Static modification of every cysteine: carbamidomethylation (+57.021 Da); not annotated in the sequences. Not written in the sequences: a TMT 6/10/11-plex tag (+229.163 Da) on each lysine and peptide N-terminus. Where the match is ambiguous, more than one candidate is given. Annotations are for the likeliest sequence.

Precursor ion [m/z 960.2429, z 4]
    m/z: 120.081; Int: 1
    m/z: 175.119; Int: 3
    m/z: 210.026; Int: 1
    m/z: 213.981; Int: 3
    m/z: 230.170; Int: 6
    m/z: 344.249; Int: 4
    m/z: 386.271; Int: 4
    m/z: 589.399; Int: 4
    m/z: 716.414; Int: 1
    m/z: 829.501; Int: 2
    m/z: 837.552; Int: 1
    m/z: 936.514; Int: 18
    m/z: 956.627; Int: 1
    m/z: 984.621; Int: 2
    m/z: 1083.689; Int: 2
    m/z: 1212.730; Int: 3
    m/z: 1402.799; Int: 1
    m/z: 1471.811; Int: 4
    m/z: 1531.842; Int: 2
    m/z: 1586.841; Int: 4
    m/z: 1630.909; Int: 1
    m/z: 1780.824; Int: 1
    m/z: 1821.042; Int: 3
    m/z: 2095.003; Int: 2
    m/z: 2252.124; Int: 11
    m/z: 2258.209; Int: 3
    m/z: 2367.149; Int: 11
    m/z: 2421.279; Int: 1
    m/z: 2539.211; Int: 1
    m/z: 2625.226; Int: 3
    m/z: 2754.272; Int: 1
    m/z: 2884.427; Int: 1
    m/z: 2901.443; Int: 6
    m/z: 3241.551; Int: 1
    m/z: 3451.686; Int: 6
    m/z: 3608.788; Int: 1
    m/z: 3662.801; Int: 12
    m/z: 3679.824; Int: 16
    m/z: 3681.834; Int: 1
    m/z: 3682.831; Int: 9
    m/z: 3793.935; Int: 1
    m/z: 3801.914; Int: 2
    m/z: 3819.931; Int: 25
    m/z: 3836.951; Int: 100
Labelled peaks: y6 (936.514), y16 (2367.149), y15 (2252.124), whole tag (230.170), y3 (589.399), b12 (1586.841), b11 (1471.811), b1 (386.271), b8 (1212.730), y1 (175.119), b7 (1083.689), b6 (984.621), imm(F) (120.081), b5 (837.552), y13 (1780.824), a6 (956.627), b21-18 (2884.427), y18 (2539.211)
Call: RPIIQFVESGDDKNSNYFSMDSMEGKR [90%]
Molecular formula: C158[13C]12H268N41[15N]3O52S2
Theoretical neutral mass: 3836.9434 Da
Share of listed intensity explained: 27%
Protein match: Tripartite motif-containing protein 29 (TRIM29, Q14134)
Organism: Homo sapiens
Observed mass: 3836.942 Da
Residues whose order the peaks leave open: P2-Q5, G10-D11, K13-N14, S15-D21, S22-E24, G25-K26

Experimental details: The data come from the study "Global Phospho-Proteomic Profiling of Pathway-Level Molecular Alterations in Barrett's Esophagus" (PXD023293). Sample species: Homo sapiens. Sample details: material: esophageal biopsy; multiplexed: Barrett's esophagus, paired adjacent normal and non-Barrett's control biopsies. The proteins were cleaved with trypsin. Run on Q Exactive HF-X. Note that fragments of known charge are reported as if singly charged.